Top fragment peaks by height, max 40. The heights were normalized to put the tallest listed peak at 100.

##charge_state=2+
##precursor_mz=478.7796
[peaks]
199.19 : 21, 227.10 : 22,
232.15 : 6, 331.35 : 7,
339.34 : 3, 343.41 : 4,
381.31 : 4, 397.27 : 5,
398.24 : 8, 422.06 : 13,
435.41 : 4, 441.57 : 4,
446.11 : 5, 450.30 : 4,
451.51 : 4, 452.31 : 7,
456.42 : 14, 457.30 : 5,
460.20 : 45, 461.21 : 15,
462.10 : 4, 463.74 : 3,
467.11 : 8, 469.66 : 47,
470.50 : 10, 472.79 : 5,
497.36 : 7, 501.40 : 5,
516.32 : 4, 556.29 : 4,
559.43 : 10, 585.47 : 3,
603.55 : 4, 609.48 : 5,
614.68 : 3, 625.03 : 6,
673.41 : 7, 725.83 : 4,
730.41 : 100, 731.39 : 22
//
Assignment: LLGNVEVGR
Conf.: 50%
Other candidates: LIGNVEVGR [50%]
Mass alone cannot separate the I and L versions.
Neutral mass: 955.545 Da
Peak assignments, assuming the first:
m/z 232.15: y2
m/z 331.35: y3
m/z 460.20: y4
m/z 559.43: y5
m/z 673.41: y6
m/z 730.41: y7
m/z 227.10: b2
m/z 398.24: b4
m/z 497.36: b5
m/z 381.31: b4-17
m/z 199.19: a2
m/z 469.66: precursor-18^2
m/z 461.21: y4 13C
m/z 731.39: y7 13C

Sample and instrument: Sample conditions: organism: Homo sapiens; material: ancient dental calculus; protein fraction: insoluble (GuHCl). Proteolysis: trypsin. MS2 resolution: low (0.5 m/z tolerance).